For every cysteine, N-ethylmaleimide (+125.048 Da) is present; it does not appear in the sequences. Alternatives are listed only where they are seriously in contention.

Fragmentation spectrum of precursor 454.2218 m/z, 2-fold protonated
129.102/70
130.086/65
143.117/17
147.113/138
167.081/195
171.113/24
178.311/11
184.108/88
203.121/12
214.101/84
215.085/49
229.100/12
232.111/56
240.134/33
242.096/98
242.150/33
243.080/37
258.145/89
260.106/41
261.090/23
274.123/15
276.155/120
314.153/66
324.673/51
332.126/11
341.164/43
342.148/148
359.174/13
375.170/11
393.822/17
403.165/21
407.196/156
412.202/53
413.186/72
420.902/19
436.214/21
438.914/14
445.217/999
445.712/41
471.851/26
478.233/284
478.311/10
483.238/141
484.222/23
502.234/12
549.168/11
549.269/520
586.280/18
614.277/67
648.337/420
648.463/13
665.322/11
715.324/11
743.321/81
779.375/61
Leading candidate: QMVAAMEK (secure)
Mods: none; Precursor error: -1.4 ppm; Matched intensity: 84%; Backbone bonds with an ion: 7 of 7; Measured neutral mass: 906.429 Da
Fragment matches: 147.113 (y1+), 276.155 (y2+), 407.196 (y3+), 478.233 (y4+), 549.269 (y5+), 648.337 (y6+), 324.673 (y6++), 779.375 (y7+), 260.106 (b2+), 359.174 (b3+), 129.102 (y1-H2O+), 130.086 (y1-NH3+), 258.145 (y2-H2O+), 242.096 (b2-H2O+), 243.080 (b2-NH3+), 341.164 (b3-H2O+), 342.148 (b3-NH3+), 412.202 (b4-H2O+), 413.186 (b4-NH3+), 483.238 (b5-H2O+), 484.222 (b5-NH3+), 614.277 (b6-H2O+), 743.321 (b7-H2O+), 232.111 (a2+), 445.217 (p-H2O++), 445.712 (p-NH3++), 143.117 (internal-VA-CO), 171.113 (internal-VA), 242.150 (internal-VAA), 261.090 (internal-ME), 274.123 (internal-AAM), 332.126 (internal-AME), 403.165 (internal-AAME)

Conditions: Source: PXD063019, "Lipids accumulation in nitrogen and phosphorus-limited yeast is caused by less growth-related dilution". The study covers Yarrowia lipolytica and Rhodotorula toruloides. Experimental condition: strain: IFO0880; material: cells; method: label-free data-dependent acquisition, Orbitrap Fusion Lumos. Digestion: trypsin. Spectra were acquired by HCD fragmentation.